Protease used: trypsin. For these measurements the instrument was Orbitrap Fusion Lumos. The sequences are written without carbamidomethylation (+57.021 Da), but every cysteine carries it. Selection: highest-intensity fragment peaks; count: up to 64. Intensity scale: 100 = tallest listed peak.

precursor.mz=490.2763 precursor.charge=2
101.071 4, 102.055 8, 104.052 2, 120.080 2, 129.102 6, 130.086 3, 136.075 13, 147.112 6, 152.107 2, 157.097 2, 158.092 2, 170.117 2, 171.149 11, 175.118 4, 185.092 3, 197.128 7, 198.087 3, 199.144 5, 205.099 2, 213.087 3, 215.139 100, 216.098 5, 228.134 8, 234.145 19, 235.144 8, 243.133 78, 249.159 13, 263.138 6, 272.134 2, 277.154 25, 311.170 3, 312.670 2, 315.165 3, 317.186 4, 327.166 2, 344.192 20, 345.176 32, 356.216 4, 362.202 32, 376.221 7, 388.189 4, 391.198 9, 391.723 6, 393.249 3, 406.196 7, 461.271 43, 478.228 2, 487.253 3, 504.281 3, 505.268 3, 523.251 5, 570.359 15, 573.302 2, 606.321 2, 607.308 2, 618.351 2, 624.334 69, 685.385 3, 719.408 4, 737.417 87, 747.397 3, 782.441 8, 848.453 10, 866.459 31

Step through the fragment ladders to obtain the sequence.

With m/z 490.2763 and charge 2+, the precursor has a neutral mass of 978.538 Da.

Stepping through the y ions from the C-terminus, beginning from water plus a proton (19.018):
y1 147.112: +128.094 = K
y2 234.145: +87.033 = S
y3 362.202: +128.057 = Q
y4 461.271: +99.069 = V
y5 624.334: +163.063 = Y
y6 737.417: +113.083 = L/I
y7 866.459: +129.042 = E
Spacing between the final y ion and MH+: 113.09 = L/I

Reading from the N-terminal end, the b series starts at a proton (1.007):
b2 243.133: +242.126 = possibly E + L/I, or K + N
b3 356.216: +113.083 = L/I
b5 618.351: +262.135 = possibly V + Y
Last b -> MH+ - H2O (whole peptide): 343.18 = an open gap

The peptide LEIYVQSK is the match, with a theoretical mass of 978.539 Da. Caveat: nothing in these steps tells L from I.

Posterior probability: 0.99
Explained peaks: 147.112 y1; 234.145 y2; 362.202 y3; 461.271 y4; 624.334 y5; 312.670 y5++; 737.417 y6; 866.459 y7; 243.133 b2; 356.216 b3; 618.351 b5; 129.102 y1-H2O; 130.086 y1-NH3; 344.192 y3-H2O; 345.176 y3-NH3; 606.321 y5-H2O; 607.308 y5-NH3; 719.408 y6-H2O; 848.453 y7-H2O; 215.139 a2; 198.087 internal QS-H2O; 216.098 internal QS; 228.134 internal VQ; 235.144 internal YV-CO; 249.159 internal IY-CO; 263.138 internal YV; 277.154 internal IY; 315.165 internal VQS; 376.221 internal IYV; 391.198 internal YVQ; 406.196 internal EIY; 478.228 internal YVQS; 504.281 internal IYVQ; 505.268 internal EIYV; 101.071 imm Q; 102.055 imm E; 136.075 imm Y